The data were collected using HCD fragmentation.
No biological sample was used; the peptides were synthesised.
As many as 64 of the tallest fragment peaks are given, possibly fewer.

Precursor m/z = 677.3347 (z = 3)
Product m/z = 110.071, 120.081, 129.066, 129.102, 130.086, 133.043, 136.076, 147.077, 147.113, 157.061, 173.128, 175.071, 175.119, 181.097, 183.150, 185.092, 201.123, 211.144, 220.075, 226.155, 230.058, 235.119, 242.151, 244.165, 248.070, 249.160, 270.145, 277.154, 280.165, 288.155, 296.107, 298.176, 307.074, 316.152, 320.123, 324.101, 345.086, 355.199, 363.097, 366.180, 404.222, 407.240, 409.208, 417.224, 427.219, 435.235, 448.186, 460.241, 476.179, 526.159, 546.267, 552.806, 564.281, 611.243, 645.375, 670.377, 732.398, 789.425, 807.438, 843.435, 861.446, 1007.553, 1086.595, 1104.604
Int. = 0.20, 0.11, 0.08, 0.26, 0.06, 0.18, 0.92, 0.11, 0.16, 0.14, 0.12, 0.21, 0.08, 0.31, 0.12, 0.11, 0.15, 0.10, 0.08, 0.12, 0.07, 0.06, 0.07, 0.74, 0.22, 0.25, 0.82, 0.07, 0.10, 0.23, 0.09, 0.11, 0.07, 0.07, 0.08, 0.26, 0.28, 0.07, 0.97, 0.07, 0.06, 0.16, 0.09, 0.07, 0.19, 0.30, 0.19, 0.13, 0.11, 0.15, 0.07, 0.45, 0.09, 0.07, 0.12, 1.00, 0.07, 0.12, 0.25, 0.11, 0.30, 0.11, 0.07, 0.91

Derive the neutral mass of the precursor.
Subtract 1.00728 from the m/z and multiply the result by 3: 2028.982 Da.

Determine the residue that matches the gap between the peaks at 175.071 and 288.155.
Gap of 113.084 observed, consistent with residue mass 113.084 for leucine or isoleucine (L/I).

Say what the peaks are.
147.113 is y1 +K; 244.165 is y2 +P; 460.241 is y4 +SE; 670.377 is y6 +PI; 807.438 is y7 +H; 404.222 is y7^2+; 1007.553 is y9 +SI; 1104.604 is y10 +P; 552.806 is y10^2+; 175.071 is b2 +SS; 288.155 is b3 +L; 611.243 is b5 +YC[Carbamidomethyl]; 129.102 is y1-H2O; 130.086 is y1-NH3; 226.155 is y2-H2O; 355.199 is y3-H2O; 789.425 is y7-H2O; 1086.595 is y10-H2O; 157.061 is b2-H2O; 270.145 is b3-H2O; 147.077 is a2; 173.128 is int. SL-CO; 183.150 is int. IP-CO; 185.092 is int. PS; 201.123 is int. SL; 211.144 is int. IP; 220.075 is int. C[Carbamidomethyl]S-CO; 230.058 is int. C[Carbamidomethyl]S-H2O; 235.119 is int. HP; 248.070 is int. C[Carbamidomethyl]S; 249.160 is int. LY-CO; 277.154 is int. LY; 280.165 is int. IPS-H2O; 296.107 is int. YC[Carbamidomethyl]-CO; 298.176 is int. IPS; 316.152 is int. SDI; 324.101 is int. YC[Carbamidomethyl]; 345.086 is int. C[Carbamidomethyl]SD-H2O; 363.097 is int. C[Carbamidomethyl]SD; 427.219 is int. PISE; 435.235 is int. PSIH; 476.179 is int. C[Carbamidomethyl]SDI; 526.159 is int. YC[Carbamidomethyl]SD; 645.375 is int. PSIHPI; 110.071 is immonium H; 133.043 is immonium C(cam); 136.076 is immonium Y

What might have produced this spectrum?
SSLYC[Carbamidomethyl]SDIPSIHPISEPK (0.99)

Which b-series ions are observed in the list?
b2, b3 and b5.